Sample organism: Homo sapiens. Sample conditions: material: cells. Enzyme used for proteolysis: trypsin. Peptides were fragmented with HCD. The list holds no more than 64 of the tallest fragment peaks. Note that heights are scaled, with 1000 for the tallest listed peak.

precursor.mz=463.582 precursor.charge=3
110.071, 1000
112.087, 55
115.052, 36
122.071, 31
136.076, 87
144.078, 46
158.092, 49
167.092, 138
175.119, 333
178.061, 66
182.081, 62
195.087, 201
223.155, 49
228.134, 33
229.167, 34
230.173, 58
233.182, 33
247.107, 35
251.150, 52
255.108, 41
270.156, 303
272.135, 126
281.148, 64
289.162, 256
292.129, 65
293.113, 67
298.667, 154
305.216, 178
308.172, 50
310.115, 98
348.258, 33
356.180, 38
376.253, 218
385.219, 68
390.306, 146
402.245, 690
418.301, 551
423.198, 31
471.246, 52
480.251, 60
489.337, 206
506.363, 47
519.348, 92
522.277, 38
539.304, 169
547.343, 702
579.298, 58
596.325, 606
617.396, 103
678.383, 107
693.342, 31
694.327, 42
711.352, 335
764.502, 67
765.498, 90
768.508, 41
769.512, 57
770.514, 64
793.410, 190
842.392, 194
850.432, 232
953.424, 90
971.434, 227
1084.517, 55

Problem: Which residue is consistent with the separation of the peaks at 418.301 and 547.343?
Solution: Taking the difference yields 129.042, in agreement with glutamate (E), residue mass 129.043.

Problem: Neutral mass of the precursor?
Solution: Neutral mass: 1387.724 Da; formula: (m/z − 1.00728) × 3.

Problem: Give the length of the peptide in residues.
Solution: 9 amino acid residues.

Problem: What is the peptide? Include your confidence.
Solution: (tmtpro)-LEMDGHLNR
P(correct): 0.99

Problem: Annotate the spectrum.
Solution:
* 110.07 = immonium H
* 112.09 = immonium R-NH3
* 158.09 = y1-NH3
* 167.09 = int. GH-CO
* 175.12 = y1
* 195.09 = int. GH
* 223.16 = int. HL-CO
* 228.13 = int. LN
* 251.15 = int. HL
* 270.16 = y4^2
* 272.14 = y2-NH3
* 289.16 = y2
* 298.67 = y5^2
* 305.22 = intact tag
* 308.17 = int. GHL
* 310.12 = int. DGH
* 356.18 = y6^2
* 385.22 = y3-NH3
* 390.31 = a1
* 402.25 = y3
* 418.30 = b1
* 423.20 = int. DGHL
* 519.35 = a2
* 522.28 = y4-NH3
* 539.30 = y4
* 547.34 = b2
* 579.30 = y5-NH3
* 596.33 = y5
* 678.38 = b3
* 693.34 = y6-H2O
* 694.33 = y6-NH3
* 711.35 = y6
* 793.41 = b4
* 842.39 = y7
* 850.43 = b5
* 953.42 = y8-H2O
* 971.43 = y8

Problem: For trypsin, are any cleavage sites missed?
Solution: None.

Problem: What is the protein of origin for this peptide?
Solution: 45 kDa calcium-binding protein (SDF4, Q9BRK5), residues 67 to 75.

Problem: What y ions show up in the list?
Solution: y1, y2, y3, y4, y5, y6, y7 and y8.

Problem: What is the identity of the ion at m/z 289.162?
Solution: The m/z 289.162 peak is y2, meaning the last 2 residues (NR), charge 1+.